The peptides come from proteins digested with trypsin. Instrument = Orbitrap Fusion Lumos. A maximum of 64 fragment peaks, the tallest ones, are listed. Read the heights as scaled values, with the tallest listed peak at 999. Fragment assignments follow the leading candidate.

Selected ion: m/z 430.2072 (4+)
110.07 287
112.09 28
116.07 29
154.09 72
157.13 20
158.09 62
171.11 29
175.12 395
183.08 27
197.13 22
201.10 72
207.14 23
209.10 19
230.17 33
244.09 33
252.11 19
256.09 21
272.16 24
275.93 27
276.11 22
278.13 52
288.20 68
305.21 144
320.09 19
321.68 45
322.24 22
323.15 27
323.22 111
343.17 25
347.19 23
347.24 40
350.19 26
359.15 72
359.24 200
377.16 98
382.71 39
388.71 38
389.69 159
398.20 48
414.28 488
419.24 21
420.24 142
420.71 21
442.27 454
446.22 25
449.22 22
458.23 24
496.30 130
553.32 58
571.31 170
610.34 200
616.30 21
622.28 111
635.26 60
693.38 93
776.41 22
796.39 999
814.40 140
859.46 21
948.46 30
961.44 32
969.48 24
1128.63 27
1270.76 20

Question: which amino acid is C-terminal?
Arginine (R)

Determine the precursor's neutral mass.
Mass (neutral) 1716.800 Da, computed as (m/z − 1.00728) × 4.

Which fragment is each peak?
[(110.07, "Imm-H"), (112.09, "Imm-R-17"), (158.09, "y1-17"), (175.12, "y1"), (209.10, "internal HA"), (244.09, "internal AGD"), (252.11, "internal GGH"), (288.20, "y2"), (305.21, "intact tag"), (320.09, "internal GDM[+15.9949]"), (321.68, "b3^2"), (323.15, "internal GGHA"), (350.19, "b4^2"), (359.24, "y3"), (414.28, "a1"), (442.27, "b1"), (496.30, "y4"), (553.32, "y5"), (571.31, "b2"), (610.34, "y6"), (693.38, "y7-64"), (796.39, "b5-18"), (814.40, "b5"), (961.44, "b6")]

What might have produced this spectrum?
[+304.2071]-HEAGDM[+15.9949]M[+15.9949]GGHAIR
P(correct): 0.99
Runners-up: none in contention